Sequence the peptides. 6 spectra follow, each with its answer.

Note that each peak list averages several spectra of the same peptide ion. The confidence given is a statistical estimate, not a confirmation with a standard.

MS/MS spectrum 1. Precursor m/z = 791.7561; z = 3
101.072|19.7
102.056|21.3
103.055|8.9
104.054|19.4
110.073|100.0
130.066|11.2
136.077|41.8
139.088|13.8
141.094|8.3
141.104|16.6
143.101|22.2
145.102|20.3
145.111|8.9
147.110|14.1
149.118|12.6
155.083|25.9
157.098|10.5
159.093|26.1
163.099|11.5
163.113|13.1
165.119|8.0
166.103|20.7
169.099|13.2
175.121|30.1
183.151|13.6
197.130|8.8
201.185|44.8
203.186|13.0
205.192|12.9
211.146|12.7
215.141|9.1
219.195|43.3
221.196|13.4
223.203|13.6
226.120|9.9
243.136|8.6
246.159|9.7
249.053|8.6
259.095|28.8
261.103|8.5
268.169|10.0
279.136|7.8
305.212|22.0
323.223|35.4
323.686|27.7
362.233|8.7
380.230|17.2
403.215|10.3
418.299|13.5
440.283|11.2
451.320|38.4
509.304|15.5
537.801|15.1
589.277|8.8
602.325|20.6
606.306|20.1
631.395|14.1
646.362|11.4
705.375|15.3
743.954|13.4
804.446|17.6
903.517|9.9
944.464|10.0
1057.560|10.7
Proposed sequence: [iTRAQ8plex]-GFHLVTDEILNQLADMPR
Confidence: high, 99%
Formula: C98[13C]7H169N28[15N]O31S; Matched intensity: 32%; Order not shown by the fragments: V5-D7, N11-L13, A14-D15, M16-P17
Assignments: H immonium 110.073, y1 175.121, b3^2 323.686, tag ion 305.212, E immonium 102.056, b8^2 602.325, Q immonium 101.072, M immonium 104.054, b4^2 380.230, b2 509.304, b7^2 537.801, b3 646.362, y9 1057.560, y3 403.215, y8 944.464, y5 589.277, b1 362.233

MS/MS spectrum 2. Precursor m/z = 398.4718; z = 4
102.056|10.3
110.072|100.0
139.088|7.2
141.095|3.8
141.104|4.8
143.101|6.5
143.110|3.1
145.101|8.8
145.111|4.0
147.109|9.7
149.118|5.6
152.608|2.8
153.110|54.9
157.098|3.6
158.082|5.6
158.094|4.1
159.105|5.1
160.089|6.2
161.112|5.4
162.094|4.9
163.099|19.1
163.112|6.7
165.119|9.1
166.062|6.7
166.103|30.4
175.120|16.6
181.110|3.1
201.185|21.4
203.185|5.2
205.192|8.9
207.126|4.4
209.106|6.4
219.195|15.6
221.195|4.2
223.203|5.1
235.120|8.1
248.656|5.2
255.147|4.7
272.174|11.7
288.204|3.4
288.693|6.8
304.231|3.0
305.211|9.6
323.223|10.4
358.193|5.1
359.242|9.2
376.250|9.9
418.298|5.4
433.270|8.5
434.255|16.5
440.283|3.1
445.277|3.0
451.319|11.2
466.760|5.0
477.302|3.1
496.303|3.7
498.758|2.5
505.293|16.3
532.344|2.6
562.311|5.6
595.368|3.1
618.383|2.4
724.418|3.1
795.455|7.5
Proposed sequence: [iTRAQ8plex]-AGEPHAEVHALR
Confidence: high, 99%
Formula: C62[13C]7H111N22[15N]O20; Matched intensity: 39%; Order not shown by the fragments: none
Assignments: H immonium 110.072, y4^3 166.103, y1 175.120, E immonium 102.056, b1 376.250, tag ion 305.211, y3 359.242, b2 433.270, y7 795.455, b3 562.311, y4^2 248.656, y8^2 466.760, y1-17 158.094, y4 496.303, y2 288.204, y5 595.368, y6 724.418, b7^2 498.758

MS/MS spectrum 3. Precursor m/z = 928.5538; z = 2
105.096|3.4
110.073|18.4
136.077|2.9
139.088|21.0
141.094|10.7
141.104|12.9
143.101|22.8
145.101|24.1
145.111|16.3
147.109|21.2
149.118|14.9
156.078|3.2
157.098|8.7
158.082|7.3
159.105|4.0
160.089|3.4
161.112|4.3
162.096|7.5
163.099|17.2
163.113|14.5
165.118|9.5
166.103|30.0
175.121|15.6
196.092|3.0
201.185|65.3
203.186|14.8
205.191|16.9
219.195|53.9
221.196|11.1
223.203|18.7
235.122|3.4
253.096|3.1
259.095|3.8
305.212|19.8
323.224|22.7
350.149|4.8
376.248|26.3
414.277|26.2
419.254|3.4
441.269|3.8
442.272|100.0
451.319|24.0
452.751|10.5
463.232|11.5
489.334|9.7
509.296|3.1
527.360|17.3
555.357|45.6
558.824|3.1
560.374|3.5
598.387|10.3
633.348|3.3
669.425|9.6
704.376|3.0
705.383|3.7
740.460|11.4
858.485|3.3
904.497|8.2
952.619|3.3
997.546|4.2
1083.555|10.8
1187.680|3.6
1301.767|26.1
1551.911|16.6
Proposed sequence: [iTRAQ8plex]-HLPHDLVAAFK[iTRAQ8plex]
Confidence: high, 99%
Formula: C73[13C]14H138N22[15N]2O20; Matched intensity: 35%; Order not shown by the fragments: P3-D5
Assignments: b1 442.272, b2 555.357, a1 414.277, y1 451.319, tag ion 305.212, H immonium 110.073, a2 527.360, int. LPHD 463.232, y4 740.460, b5^2 452.751, y2 598.387, y3 669.425, b5 904.497, int. PHD 350.149, b8 1187.680, y6 952.619, b7^2 558.824, b6^2 509.296

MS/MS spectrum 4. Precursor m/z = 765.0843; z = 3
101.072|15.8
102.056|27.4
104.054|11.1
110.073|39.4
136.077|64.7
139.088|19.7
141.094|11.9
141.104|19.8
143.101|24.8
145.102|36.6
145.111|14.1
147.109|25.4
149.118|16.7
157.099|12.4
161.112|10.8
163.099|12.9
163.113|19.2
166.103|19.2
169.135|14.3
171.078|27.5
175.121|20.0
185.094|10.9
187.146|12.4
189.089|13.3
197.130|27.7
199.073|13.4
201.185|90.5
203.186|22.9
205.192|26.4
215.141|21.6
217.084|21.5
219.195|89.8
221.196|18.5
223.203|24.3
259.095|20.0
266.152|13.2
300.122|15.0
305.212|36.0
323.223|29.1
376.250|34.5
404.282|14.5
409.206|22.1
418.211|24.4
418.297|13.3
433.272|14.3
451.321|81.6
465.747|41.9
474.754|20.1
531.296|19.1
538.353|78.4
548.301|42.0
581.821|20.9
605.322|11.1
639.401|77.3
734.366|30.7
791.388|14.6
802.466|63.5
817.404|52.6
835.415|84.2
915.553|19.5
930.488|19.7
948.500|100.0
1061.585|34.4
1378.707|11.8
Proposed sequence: [iTRAQ8plex]-AGN[Deamidated]GETILTSELYTSK[iTRAQ8plex]
Confidence: high, 99%
Formula: C86[13C]14H165N23[15N]2O35; Matched intensity: 53%; Order not shown by the fragments: T9-E11
Assignments: b7 948.500, b6 835.415, y1 451.321, y2 538.353, y3 639.401, Y immonium 136.077, y4 802.466, b6-18 817.404, b3 548.301, tag ion 305.212, b1 376.250, b8 1061.585, b5 734.366, int. TI-18 197.130, int. TS-18 171.078, E immonium 102.056, int. TI 215.141, int. SE 217.084, b7-18 930.488, y5 915.553, b2 433.272, int. SE-18 199.073, int. TS 189.089, int. TI-28 187.146, b11 1378.707, b4 605.322

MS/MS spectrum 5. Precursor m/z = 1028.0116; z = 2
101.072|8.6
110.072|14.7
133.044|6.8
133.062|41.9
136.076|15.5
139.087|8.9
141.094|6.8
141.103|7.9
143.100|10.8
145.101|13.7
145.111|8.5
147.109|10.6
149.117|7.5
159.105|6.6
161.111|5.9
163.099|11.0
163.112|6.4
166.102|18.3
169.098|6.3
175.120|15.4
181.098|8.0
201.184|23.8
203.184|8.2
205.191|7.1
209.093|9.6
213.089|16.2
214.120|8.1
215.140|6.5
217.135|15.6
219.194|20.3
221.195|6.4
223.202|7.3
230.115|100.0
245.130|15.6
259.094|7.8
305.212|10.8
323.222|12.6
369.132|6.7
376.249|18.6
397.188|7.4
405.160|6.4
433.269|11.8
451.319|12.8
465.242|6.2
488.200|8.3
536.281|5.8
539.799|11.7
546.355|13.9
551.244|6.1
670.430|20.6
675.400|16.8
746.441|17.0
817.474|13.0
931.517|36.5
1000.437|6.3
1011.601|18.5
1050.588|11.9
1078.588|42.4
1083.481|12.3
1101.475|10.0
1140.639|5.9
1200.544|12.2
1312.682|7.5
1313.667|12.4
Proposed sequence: [iTRAQ8plex]-AGIEAANFPFC[Carbamidomethyl]TIEPN
Confidence: high, 99%
Formula: C85[13C]7H139N22[15N]O28S; Matched intensity: 42%; Order not shown by the fragments: P9-E14
Assignments: y2 230.115, b8 1078.588, y1 133.062, b7 931.517, b1 376.249, b5 746.441, b4 675.400, y2-17 213.089, b3 546.355, b6 817.474, a8 1050.588, b2 433.269, tag ion 305.212, C(cam) immonium 133.044, int. PFC[Carbamidomethyl] 405.160

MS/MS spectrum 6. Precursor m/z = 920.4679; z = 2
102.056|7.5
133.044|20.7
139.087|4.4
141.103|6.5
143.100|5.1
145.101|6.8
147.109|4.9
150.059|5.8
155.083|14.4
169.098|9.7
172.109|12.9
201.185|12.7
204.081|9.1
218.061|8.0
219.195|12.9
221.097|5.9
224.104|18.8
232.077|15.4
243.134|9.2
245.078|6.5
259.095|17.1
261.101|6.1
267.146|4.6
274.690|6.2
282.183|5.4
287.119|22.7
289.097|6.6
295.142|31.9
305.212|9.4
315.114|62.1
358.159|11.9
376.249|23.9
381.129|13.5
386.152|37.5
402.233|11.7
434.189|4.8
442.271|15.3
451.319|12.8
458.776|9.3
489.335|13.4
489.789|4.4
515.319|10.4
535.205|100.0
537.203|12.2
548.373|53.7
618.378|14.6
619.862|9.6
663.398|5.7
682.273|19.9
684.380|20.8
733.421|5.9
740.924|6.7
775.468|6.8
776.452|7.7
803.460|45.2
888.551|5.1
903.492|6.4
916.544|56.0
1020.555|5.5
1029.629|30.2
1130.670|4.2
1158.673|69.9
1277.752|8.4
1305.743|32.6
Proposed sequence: [iTRAQ8plex]-ALENALLEFPGC[Carbamidomethyl]AM
Confidence: high, 99%
Formula: C74[13C]7H130N19[15N]O24S2; Matched intensity: 61%; Order not shown by the fragments: N4-A5, P10-G11
Assignments: y5 535.205, b8 1158.673, int. PGC[Carbamidomethyl] 315.114, b6 916.544, b5 803.460, int. PGC[Carbamidomethyl]A 386.152, b9 1305.743, b7 1029.629, b1 376.249, C(cam) immonium 133.044, y6 682.273, int. C[Carbamidomethyl]A 232.077, b3 618.378, int. PG 155.083, y3 381.129, b2 489.335, tag ion 305.212, int. LE 243.134, int. C[Carbamidomethyl]A-28 204.081, a9 1277.752, int. GC[Carbamidomethyl] 218.061, E immonium 102.056, a5 775.468, int. GC[Carbamidomethyl]A 289.097, y2 221.097, y1 150.059, a6 888.551, a8 1130.670

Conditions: The sample analysed here came from Escherichia coli. Note that fragmentation was by HCD.